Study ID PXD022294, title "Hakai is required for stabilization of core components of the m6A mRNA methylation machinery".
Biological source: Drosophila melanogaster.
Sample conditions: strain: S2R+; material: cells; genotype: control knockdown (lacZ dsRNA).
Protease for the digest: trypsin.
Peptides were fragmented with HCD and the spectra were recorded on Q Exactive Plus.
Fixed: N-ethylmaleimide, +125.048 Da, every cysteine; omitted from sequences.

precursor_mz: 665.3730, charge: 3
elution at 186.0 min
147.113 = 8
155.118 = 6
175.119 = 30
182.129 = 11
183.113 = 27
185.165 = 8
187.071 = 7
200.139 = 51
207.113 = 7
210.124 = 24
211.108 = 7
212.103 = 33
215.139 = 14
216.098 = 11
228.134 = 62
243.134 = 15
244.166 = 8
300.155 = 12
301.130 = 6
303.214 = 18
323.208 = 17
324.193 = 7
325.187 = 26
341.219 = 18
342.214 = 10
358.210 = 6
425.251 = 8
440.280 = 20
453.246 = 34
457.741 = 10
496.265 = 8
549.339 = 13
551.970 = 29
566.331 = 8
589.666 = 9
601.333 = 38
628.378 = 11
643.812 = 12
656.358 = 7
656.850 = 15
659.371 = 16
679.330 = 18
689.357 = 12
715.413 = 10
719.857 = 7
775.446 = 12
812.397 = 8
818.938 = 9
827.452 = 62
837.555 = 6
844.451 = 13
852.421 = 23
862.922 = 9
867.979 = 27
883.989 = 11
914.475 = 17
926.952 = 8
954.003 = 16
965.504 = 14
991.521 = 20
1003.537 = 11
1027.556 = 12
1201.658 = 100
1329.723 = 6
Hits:
* QVIPNLQPLFESPKLDR [secure]
Modifications: none
Precursor mass error: -1.2 ppm
Matched intensity: 62%
Protein: Integrator complex subunit 3 (IntS3, Q7PLS8)
Taxon: Drosophila melanogaster
Residues whose order the peaks leave open: Q1-V2, P4-L6, P8-L9, P13-D16
Annotated peaks:
y1: 175.119
a2: 200.139
b2-H2O: 210.124
b2-NH3: 211.108
internal-PN: 212.103
b2: 228.134
b3-H2O: 323.208
b3-NH3: 324.193
internal-IPN: 325.187
b3: 341.219
y6++: 358.210
internal-PNLQ: 453.246
y8++: 496.265
y14+++: 551.970
y15+++: 589.666
y10++: 601.333
y5: 628.378
y11-H2O++: 656.358
y11-NH3++: 656.850
precursor-H2O+++: 659.371
y6: 715.413
b7-H2O: 775.446
y14-NH3++: 818.938
y14++: 827.452
y7: 844.451
y15++: 883.989
y8: 991.521
y10: 1201.658
y11: 1329.723